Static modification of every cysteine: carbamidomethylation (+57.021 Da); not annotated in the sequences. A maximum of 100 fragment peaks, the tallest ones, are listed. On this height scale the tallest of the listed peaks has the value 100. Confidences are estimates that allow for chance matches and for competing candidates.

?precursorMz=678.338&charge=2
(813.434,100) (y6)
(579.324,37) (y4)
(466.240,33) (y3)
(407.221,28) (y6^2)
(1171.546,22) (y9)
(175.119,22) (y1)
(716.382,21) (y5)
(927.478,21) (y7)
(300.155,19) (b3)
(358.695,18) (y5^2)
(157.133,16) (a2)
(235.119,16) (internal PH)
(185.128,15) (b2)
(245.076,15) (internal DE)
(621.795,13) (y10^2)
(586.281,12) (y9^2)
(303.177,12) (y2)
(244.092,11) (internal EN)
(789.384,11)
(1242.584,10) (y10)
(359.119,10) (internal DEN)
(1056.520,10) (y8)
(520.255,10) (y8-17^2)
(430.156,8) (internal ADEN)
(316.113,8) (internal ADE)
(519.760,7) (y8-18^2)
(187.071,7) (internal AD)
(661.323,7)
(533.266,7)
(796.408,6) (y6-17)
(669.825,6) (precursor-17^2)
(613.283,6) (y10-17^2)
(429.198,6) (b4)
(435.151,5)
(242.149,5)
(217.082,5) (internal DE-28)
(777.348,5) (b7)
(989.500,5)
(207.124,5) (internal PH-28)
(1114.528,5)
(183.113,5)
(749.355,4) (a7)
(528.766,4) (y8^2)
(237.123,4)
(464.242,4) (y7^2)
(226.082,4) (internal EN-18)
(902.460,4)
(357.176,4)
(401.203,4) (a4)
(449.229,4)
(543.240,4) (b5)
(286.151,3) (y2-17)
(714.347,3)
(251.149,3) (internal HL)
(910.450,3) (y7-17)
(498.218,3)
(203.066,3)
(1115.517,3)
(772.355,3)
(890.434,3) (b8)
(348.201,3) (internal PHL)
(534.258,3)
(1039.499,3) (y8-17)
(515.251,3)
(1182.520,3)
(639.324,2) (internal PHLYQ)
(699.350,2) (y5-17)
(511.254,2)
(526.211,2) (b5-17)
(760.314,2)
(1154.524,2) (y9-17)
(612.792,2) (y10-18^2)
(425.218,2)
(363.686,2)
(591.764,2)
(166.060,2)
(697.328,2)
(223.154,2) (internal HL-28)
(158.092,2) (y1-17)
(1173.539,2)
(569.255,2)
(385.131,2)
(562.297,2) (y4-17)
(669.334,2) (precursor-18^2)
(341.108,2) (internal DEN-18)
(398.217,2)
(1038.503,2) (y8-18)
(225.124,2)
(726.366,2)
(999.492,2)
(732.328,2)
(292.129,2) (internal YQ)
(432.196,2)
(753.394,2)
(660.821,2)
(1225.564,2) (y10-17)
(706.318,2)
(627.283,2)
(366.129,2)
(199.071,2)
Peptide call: IADENPHLYQR
Probability correct: 99%
Share of listed intensity explained: 82%
Cleavages seen: 10 of 10
From protein: Integration host factor subunit beta (ihfB, Q5LV98)
Protein positions: 10-20
Species: Ruegeria pomeroyi
Neutral mass: 1354.661 Da
Residues whose order the peaks leave open: none

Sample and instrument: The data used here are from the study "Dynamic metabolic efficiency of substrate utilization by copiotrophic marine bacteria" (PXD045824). Species in the dataset: Alteromonas macleodii and Ruegeria pomeroyi DSS-3. Enzymatic digestion was performed using trypsin. Run on Orbitrap Fusion.